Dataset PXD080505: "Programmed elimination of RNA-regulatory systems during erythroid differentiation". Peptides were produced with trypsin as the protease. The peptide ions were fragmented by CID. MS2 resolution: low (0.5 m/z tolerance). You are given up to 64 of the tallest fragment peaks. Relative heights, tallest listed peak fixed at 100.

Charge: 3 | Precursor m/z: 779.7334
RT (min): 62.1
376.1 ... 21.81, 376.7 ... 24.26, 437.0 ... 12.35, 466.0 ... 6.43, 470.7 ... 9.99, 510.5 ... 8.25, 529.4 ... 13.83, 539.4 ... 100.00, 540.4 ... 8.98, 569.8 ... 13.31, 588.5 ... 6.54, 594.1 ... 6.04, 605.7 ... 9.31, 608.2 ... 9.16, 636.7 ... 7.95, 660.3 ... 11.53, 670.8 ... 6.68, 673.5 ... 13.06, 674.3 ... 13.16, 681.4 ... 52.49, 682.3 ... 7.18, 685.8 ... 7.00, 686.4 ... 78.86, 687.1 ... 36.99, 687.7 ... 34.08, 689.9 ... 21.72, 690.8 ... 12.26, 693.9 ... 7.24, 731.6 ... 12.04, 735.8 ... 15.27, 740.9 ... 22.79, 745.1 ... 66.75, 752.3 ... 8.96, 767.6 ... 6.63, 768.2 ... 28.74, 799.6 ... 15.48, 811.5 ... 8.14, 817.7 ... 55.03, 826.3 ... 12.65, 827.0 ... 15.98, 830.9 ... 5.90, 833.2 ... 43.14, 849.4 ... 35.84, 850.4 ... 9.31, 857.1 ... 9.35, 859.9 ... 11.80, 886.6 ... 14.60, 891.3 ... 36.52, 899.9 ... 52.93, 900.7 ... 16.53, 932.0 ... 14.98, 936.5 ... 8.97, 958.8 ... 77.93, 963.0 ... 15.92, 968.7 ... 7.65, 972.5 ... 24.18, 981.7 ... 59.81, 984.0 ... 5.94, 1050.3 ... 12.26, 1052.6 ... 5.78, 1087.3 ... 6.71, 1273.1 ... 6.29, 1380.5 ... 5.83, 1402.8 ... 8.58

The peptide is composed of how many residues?
The peptide is 17 residues long.

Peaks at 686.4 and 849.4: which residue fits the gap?
The match is tyrosine (Y): gap 163.0, residue mass 163.1.

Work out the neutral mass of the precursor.
First m/z − 1.00728, then × 3: 2336.178 Da.

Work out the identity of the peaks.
{"376.1": "y1+ +K[+229.1629]", "539.4": "y2+ +Y", "686.4": "y3+ +F", "849.4": "y4+ +Y", "936.5": "y5+ +S", "740.9": "y10++", "833.2": "y12++ +PS", "529.4": "b3+ +[+229.1629]-GLE", "673.5": "b5+ +GS", "745.1": "b13++", "826.3": "b14++ +Y", "899.9": "b15++ +F", "981.7": "b16++ +Y", "752.3": "b6-H2O+", "817.7": "b14-H2O++", "891.3": "b15-H2O++", "972.5": "b16-H2O++", "540.4": "y2+ M+1", "850.4": "y4+ M+1"}

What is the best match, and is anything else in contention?
[+229.1629]-GLEGSPSTPTMNSYFYK[+229.1629], near certain, 99%

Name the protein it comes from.
Protein VAC14 homolog (Vac14, Q80WQ2, Mus musculus), residues 513 to 529.

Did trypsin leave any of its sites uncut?
No, none.

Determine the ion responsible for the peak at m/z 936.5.
The peak at m/z 936.5 is the ion y5+, which here means the last 5 residues (SYFYK), charge 1+.

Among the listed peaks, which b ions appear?
b3, b5, b13, b14, b15 and b16.